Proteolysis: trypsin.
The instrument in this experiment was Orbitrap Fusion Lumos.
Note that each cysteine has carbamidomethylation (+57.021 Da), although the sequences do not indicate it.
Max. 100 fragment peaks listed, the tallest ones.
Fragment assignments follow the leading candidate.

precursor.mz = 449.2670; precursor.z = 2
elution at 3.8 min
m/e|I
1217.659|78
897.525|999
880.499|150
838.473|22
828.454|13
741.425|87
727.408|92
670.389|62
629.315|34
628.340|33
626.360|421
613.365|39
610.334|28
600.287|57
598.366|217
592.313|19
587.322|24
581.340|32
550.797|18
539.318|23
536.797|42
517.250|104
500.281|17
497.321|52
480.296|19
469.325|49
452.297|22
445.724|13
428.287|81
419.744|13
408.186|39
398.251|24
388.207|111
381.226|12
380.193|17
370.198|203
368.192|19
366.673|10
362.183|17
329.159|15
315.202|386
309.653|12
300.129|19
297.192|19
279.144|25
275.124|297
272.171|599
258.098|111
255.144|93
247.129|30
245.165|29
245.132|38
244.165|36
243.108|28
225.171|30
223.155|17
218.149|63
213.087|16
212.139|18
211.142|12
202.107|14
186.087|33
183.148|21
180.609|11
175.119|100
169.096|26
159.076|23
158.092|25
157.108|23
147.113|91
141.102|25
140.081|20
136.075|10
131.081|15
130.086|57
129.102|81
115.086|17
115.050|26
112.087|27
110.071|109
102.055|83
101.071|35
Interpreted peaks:
  175.119 y(1) +R
  272.171 y(2) +P
  500.281 y(4) +VE
  628.340 y(5) +Q
  741.425 y(6) +L
  398.251 b(3) +RLQ
  497.321 b(4) +V
  626.360 b(5) +E
  157.108 y(1)-18
  158.092 y(1)-17
  255.144 y(2)-17
  610.334 y(5)-18
  381.226 b(3)-17
  480.296 b(4)-17
  469.325 a(4)
  598.366 a(5)
  897.525 precursor
  101.071 immonium Q
  102.055 immonium E
  112.087 immonium R-17
Candidates, best first:
  RLQVEPR (almost certain)
Modifications: none; Formula: C38H68N14O11; Calculated monoisotopic mass: 896.5192 Da; Error: +0.3 ppm; Matched intensity: 48%; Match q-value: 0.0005; Residues whose order the peaks leave open: none